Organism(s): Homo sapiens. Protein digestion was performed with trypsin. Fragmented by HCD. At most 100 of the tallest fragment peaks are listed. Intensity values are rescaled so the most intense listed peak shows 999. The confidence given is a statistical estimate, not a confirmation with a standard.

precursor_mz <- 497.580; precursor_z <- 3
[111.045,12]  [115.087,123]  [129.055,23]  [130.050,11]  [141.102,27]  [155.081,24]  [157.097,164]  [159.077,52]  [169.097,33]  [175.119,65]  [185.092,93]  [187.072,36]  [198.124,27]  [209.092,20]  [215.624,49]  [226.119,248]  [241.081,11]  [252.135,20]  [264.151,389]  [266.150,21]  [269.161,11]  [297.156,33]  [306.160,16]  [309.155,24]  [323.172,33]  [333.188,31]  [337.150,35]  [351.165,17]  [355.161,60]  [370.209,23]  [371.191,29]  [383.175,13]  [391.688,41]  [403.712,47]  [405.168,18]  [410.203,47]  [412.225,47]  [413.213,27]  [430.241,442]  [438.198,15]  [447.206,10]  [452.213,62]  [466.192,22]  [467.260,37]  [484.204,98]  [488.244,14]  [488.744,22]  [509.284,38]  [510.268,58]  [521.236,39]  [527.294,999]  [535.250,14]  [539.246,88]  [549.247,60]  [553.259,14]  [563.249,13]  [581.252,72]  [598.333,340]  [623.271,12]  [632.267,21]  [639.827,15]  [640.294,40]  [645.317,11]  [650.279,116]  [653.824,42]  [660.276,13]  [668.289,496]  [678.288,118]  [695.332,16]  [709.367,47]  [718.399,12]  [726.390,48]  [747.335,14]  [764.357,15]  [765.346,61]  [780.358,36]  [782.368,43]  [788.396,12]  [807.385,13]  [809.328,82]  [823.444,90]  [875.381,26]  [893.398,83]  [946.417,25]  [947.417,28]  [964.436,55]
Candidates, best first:
  SPPGAEEPQAPPASR, 99%
PTMs: none
Bond coverage: 10 of 14
Protein: Reticulophagy regulator 3 (RETREG3, Q86VR2)
Taxon: Homo sapiens
Precursor neutral mass: 1489.718 Da
Fragment assignments:
m/z 141.102: internal-AP-CO
m/z 155.081: internal-PG
m/z 157.097: a2+
m/z 159.077: internal-AS
m/z 169.097: internal-AP
m/z 175.119: y1+
m/z 185.092: b2+
m/z 198.124: internal-PQ-CO
m/z 215.624: y4++
m/z 226.119: internal-PQ
m/z 252.135: internal-PPG
m/z 264.151: y5++
m/z 266.150: internal-APP
m/z 297.156: internal-PQA
m/z 323.172: internal-PPGA
m/z 333.188: y3+
m/z 337.150: internal-EPQ-H2O
m/z 355.161: internal-EPQ
m/z 403.712: y8-NH3++
m/z 410.203: b5+
m/z 412.225: y8++
m/z 413.213: y4-NH3+
m/z 430.241: y4+
m/z 452.213: internal-PPGAE
m/z 484.204: internal-EEPQ
m/z 509.284: y5-H2O+
m/z 510.268: y5-NH3+
m/z 521.236: b6-H2O+
m/z 527.294: y5+
m/z 539.246: b6+
m/z 598.333: y6+
m/z 640.294: a7+
m/z 650.279: b7-H2O+
m/z 653.824: y13++
m/z 668.289: b7+
m/z 709.367: y7-NH3+
m/z 726.390: y7+
m/z 747.335: b8-H2O+
m/z 765.346: b8+
m/z 823.444: y8+
m/z 893.398: b9+
m/z 947.417: b10-NH3+
m/z 964.436: b10+